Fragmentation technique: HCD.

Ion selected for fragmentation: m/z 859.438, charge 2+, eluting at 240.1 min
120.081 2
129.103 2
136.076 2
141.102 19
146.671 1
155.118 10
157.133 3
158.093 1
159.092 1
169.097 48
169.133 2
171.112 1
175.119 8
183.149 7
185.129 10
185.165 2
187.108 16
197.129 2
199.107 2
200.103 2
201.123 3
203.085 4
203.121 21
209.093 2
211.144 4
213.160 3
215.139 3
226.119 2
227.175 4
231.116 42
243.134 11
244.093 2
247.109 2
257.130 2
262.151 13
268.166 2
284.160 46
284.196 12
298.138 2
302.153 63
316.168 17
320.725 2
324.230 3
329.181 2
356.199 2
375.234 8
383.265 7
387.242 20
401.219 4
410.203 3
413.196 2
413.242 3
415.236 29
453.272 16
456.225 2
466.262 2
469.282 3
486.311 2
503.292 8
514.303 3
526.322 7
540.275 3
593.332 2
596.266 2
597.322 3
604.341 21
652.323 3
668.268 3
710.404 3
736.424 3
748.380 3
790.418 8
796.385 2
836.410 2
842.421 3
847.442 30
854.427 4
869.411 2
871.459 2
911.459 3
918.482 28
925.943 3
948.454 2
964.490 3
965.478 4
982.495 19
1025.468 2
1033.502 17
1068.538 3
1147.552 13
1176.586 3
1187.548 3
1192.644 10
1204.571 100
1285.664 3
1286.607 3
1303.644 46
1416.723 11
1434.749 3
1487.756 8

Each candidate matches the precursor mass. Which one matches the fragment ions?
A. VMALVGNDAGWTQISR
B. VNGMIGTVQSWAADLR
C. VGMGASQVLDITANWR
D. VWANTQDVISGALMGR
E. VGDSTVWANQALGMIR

VMALVGNDAGWTQISR, candidate A. A count of matched b and y ions gives 19 for A, 1 for B, 1 for C, 1 for D and 1 for E.

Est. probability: 99%
Assignments: 1204.571 -> y11, 302.153 -> b3, 1303.644 -> y12, 231.116 -> b2, 847.442 -> y7, 415.236 -> b4, 918.482 -> y8, 604.341 -> y5, 203.121 -> a2, 387.242 -> a4, 1033.502 -> y9, 316.168 -> internal-MAL, 1147.552 -> y10, 262.151 -> y2, 284.196 -> internal-ALV, 1416.723 -> y13, 185.129 -> internal-AL, 790.418 -> y6, 503.292 -> y4, 375.234 -> y3, 175.119 -> y1, 1487.756 -> y14, 203.085 -> internal-MA, 201.123 -> internal-IS, 1187.548 -> y11-NH3, 157.133 -> internal-AL-CO, 514.303 -> b5, 652.323 -> y12²⁺, 1286.607 -> y12-NH3, 213.160 -> internal-LV, 185.165 -> internal-LV-CO, 486.311 -> a5, 244.093 -> internal-DAG, 329.181 -> internal-QIS, 159.092 -> W immonium, 158.093 -> y1-NH3